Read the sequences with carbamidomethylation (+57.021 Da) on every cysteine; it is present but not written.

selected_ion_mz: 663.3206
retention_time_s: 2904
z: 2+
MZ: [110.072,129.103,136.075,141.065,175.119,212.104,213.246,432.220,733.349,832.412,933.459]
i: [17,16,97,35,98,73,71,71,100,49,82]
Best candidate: GTAYTVSVDAADR (highly likely, 90%)
Mods: none; Precursor mass error: +0.6 ppm; Measured neutral mass: 1324.627 Da; Order not shown by the fragments: G1-Y4, S7-D9, A10-D12
Fragment assignments:
136.075  imm(Y)
141.065  b2-H2O
175.119  y1
212.104  b3-H2O
432.220  y4
733.349  y7
832.412  y8
933.459  y9

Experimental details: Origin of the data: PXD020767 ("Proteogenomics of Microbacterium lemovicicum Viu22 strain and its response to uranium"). The specimen is from Microbacterium sp. LEw-1055. Experimental condition: strain: Viu22. Cleaved with trypsin. Instrument for these spectra: Q Exactive HF.